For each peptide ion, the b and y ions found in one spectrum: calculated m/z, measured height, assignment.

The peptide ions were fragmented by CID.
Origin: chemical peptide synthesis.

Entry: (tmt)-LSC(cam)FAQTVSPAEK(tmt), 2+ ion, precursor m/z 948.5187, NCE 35
343.254	10	b1
376.276	24	y1
430.286	6	b2
505.318	14	y2
544.811	1	y8 2+
576.355	6	y3
590.317	14	b3
673.408	86	y4
737.385	24	b4
760.440	100	y5
808.422	31	b5
859.509	27	y6
936.481	23	b6
960.556	28	y7
1037.529	31	b7
1088.615	16	y8
1136.597	45	b8
1159.652	22	y9
1223.629	56	b9
1306.720	12	y10
1391.719	7	b11
1466.751	9	y11
1520.762	20	b12
1553.783	22	y12

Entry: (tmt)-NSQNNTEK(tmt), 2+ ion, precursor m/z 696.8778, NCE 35
344.213	47	b1
376.276	100	y1
431.245	15	b2
505.318	28	y2
559.304	32	b3
606.366	37	y3
673.347	47	b4
720.409	29	y4
787.390	36	b5
834.452	45	y5
888.437	15	b6
962.510	28	y6
1017.480	72	b7
1049.542	54	y7

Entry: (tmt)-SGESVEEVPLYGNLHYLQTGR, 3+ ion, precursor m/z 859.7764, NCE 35
317.202	4	b1
333.188	3	y3
374.224	4	b2
437.730	8	y7 2+
461.247	7	y4
494.272	2	y8 2+
503.266	5	b3
551.294	3	y9 2+
574.331	17	y5
579.804	7	y10 2+
590.298	9	b4
661.336	24	y11 2+
689.367	22	b5
717.878	4	y12 2+
737.394	36	y6
766.404	99	y13 2+
815.939	15	y14 2+
818.409	24	b6
874.453	38	y7
880.460	2	y15 2+
920.968	22	b15 2+
944.981	3	y16 2+
947.452	67	b7
987.537	7	y8
994.515	5	y17 2+
1002.499	18	b16 2+
1038.031	2	y18 2+
1046.520	100	b8
1059.041	9	b17 2+
1101.580	10	y9
1102.553	9	y19 2+
1123.071	10	b18 2+
1131.063	2	y20 2+
1143.573	2	b9
1158.601	30	y10
1173.594	3	b19 2+
1202.105	6	b20 2+
1256.657	10	b10
1321.665	15	y11
1419.720	4	b11
1434.749	3	y12
1476.742	2	b12
1531.802	30	y13
1590.785	1	b13
1703.869	3	b14

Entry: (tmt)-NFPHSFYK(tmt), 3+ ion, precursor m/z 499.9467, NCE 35
344.213	6	b1
363.200	94	b4 2+
376.276	35	y1
387.223	2	y4 2+
406.716	100	b5 2+
455.753	2	y5 2+
480.250	14	b6 2+
491.282	31	b2
539.339	92	y2
561.782	18	b7 2+
588.334	14	b3
686.407	55	y3
725.393	16	b4
773.440	72	y4
812.425	1	b5
910.498	3	y5

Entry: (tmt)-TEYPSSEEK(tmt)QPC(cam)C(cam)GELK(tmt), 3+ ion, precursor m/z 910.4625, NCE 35
331.218	6	b1
376.276	13	y1
460.260	24	b2
489.360	16	y2
546.773	4	y7 2+
618.402	5	y3
623.324	30	b3
675.424	12	y4
720.377	3	b4
755.396	33	b9 2+
789.431	37	y9 2+
807.409	6	b5
819.425	100	b10 2+
835.455	12	y5
853.952	22	y10 2+
867.951	6	b11 2+
894.441	3	b6
918.473	3	y11 2+
947.966	5	b12 2+
961.989	4	y12 2+
995.485	5	y6
1005.505	12	y13 2+
1023.483	10	b7
1027.982	6	b13 2+
1054.032	74	y14 2+
1056.493	5	b14 2+
1092.538	84	y7
1121.014	28	b15 2+
1135.563	34	y15 2+
1152.526	14	b8
1177.556	13	b16 2+
1200.085	15	y16 2+
1220.596	5	y8
1509.784	3	b9
1637.842	5	b10

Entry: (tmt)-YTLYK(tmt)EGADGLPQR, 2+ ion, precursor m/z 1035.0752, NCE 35
393.234	4	b1
400.230	7	y3
494.281	4	b2
513.314	1	y4
570.336	85	y5
607.365	5	b3
650.365	1	y10 2+
685.363	3	y6
731.896	2	y11 2+
750.411	9	b9 2+
756.400	1	y7
770.429	4	b4
778.922	2	b10 2+
788.438	1	y12 2+
813.421	18	y8
835.464	7	b11 2+
838.962	5	y13 2+
942.464	6	y9
948.019	7	b13 2+
1127.687	8	b5
1256.729	17	b6
1299.722	4	y10
1313.751	2	b7
1384.788	4	b8
1462.785	7	y11
1499.815	100	b9
1556.836	3	b10
1575.869	3	y12
1669.920	14	b11
1676.917	5	y13
1895.031	6	b13